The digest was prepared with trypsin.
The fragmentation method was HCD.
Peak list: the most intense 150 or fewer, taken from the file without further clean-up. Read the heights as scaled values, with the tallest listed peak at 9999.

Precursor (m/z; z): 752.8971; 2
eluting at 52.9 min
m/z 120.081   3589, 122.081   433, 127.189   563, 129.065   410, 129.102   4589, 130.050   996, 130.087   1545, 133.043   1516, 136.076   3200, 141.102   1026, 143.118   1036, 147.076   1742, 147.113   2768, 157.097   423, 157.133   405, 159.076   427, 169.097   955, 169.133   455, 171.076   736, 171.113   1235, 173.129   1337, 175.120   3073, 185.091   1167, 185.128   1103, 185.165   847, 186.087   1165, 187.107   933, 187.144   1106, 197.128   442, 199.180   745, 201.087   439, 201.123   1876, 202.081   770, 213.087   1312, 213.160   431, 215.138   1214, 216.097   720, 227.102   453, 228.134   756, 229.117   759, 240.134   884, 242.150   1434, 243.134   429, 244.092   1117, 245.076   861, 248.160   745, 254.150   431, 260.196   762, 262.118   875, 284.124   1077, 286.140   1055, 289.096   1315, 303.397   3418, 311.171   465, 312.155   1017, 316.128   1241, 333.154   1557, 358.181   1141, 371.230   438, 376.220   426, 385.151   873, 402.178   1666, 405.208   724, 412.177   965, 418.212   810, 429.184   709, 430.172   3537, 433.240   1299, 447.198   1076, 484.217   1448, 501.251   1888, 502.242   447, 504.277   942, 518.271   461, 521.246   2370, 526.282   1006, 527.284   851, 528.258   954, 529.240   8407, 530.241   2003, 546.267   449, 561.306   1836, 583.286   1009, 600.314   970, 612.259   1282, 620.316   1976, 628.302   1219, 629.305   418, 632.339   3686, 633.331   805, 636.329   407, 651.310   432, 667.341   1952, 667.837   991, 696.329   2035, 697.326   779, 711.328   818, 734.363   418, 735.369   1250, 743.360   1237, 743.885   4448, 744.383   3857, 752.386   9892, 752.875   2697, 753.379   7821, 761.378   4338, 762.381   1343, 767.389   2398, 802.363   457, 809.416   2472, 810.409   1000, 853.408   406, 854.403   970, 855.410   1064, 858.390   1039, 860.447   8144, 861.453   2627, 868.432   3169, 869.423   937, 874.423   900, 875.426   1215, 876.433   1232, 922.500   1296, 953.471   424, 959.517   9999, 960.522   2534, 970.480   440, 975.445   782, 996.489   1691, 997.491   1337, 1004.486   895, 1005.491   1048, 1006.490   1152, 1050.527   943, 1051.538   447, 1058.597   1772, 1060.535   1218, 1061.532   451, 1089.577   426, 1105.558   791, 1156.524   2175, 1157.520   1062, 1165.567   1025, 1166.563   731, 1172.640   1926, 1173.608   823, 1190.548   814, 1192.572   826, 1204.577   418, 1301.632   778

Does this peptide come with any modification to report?
Nope.

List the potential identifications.
QGFNVVVEAGAGTGAK
How sure: 90%

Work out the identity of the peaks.
120.081: imm. F, 129.065: AG internal, 129.102: y1-H2O, 130.087: y1-NH3, 147.113: y1, 159.076: GT internal, 186.087: b2, 201.087: EA internal, 201.123: y2-NH3, 216.097: GTG internal, 229.117: VE internal, 262.118: FN internal, 316.128: b3-NH3, 333.154: b3, 376.220: y4, 418.212: GFNV internal, 429.184: b4-H2O, 430.172: b4-NH3, 433.240: y5, 447.198: b4, 504.277: y6, 518.271: a5, 528.258: b5-H2O, 529.240: b5-NH3, 530.241: b5-NH3 M+1, 546.267: b5, 632.339: y8, 743.885: precursor-H2O^2, 744.383: precursor-H2O^2 M+1, 761.378: y9, 762.381: y9 M+1, 860.447: y10, 861.453: y10 M+1, 959.517: y11, 960.522: y11 M+1

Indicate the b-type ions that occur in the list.
b2, b3, b4 and b5.